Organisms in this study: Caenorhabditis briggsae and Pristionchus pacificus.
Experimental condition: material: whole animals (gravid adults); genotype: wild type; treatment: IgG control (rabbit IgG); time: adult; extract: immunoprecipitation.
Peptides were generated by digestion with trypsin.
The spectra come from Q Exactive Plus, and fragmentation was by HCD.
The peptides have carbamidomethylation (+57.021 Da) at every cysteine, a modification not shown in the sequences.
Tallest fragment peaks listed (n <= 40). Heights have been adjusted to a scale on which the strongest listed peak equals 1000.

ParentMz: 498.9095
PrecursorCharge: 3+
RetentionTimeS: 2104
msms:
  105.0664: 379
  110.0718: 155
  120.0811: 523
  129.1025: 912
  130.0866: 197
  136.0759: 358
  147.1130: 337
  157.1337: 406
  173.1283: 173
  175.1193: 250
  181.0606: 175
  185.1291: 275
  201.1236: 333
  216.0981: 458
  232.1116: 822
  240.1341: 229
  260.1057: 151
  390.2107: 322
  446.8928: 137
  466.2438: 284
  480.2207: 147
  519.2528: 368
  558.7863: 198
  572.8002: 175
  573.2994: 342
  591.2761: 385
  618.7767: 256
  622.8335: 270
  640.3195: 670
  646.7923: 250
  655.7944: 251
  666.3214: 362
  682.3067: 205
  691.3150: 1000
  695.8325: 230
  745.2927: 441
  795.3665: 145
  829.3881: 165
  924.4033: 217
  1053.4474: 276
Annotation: immonium F = 120.08; a2 = 157.13; y1 = 175.12; b2 = 185.13; internal NT = 216.10; y3 = 390.21; b8-NH3^2 = 480.22; y4 = 519.25; y9^2 = 591.28; y10-H2O^2 = 646.79; y10^2 = 655.79; y5 = 666.32; y11-H2O^2 = 682.31; y11^2 = 691.32; y6 = 795.37; b7 = 829.39; y7 = 924.40; y8 = 1053.45
Leading candidate: IAEKEEEFENTR
Certainty: favoured
Other candidates: LAEKEEEFENTR - outside chance